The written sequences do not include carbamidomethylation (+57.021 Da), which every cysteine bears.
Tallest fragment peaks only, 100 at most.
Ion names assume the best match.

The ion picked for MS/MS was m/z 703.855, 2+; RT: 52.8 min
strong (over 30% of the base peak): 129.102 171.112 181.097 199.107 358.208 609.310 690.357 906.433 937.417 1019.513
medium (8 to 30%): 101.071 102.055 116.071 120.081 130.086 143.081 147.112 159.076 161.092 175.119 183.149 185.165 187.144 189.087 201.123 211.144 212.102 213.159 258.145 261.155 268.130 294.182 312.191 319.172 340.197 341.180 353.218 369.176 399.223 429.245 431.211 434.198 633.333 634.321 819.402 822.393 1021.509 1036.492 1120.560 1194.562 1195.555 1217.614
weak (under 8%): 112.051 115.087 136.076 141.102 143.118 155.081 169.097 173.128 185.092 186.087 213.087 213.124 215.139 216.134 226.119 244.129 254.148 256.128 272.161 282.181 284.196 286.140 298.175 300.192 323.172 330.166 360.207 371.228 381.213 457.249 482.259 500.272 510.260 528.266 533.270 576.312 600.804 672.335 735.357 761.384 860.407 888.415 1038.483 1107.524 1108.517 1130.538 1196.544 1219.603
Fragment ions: y1 (175.119), a2 (185.165), b2 (213.159), b3-H2O (282.181), b3 (300.192), y3 (319.172), b4-H2O (353.218), b4 (371.228), y4 (434.198), y5 (533.270), y6 (634.321), y7 (735.357), y8 (822.393), y9 (937.417), y10 (1036.492), y11 (1107.524), y12 (1194.562), y12 isotope (1195.555)
Rank 1: VLSAVDSTTVN(deam)GSR
Conf.: 90%
Modified residues: deamidation on N11; Elemental formula: C57H99N17O24; Theoretical neutral mass: 1405.7049 Da

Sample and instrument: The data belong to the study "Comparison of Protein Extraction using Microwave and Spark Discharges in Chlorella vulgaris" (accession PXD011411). Organism(s): Chlorella vulgaris. The enzyme used for digestion was trypsin. Instrument = Q Exactive; fragmentation = HCD.